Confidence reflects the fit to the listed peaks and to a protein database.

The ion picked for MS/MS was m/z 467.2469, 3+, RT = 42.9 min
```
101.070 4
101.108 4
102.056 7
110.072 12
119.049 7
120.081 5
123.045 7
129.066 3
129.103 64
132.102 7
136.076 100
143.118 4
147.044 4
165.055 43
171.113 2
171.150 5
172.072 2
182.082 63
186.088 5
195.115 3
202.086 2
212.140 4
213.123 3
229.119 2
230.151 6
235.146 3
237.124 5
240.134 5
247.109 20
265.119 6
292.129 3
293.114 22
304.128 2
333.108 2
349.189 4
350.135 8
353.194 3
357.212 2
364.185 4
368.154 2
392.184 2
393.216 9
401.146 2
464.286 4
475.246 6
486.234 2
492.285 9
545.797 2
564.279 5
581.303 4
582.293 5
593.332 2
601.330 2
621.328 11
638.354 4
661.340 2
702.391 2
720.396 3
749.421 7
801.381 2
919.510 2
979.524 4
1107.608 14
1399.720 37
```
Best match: KTYVEKVANGQY [0.99]
PTMs: none | Error: +3.2 ppm | Matched intensity: 60% | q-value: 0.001 | Species: Homo sapiens | Neutral mass: 1398.719 Da | Order not fixed by the main ion series: K1-T2, V7-A8, N9-G10
Fragment ions:
- 136.076: imm. Y
- 182.082: y1
- 1399.720: p
- 293.114: y2-NH3
- 247.109: int TY-H2O
- 621.328: b5
- 492.285: b4
- 393.216: b3
- 350.135: y3-NH3
- 102.056: imm. E
- 749.421: b6
- 230.151: b2
- 265.119: int TY
- 186.088: int AN
- 237.124: int TY-CO
- 101.070: imm. Q
- 464.286: a4
- 364.185: int TYV
- 212.140: b2-H2O
- 101.108: a1
- 143.118: int VA-CO
- 213.123: b2-NH3
- 292.129: y2-H2O
- 545.797: b10++
- 919.510: b8
- 171.113: int VA
- 172.072: int NG
- 229.119: int VE
- 357.212: int VEK
- 392.184: int YVE
- 593.332: a5

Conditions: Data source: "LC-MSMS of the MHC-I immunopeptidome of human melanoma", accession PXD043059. This sample is of Homo sapiens origin. Experimental condition: extract: MHC class I immunoprecipitated peptides. Note that the peptides were measured with no protease digestion. MS instrument: orbitrap.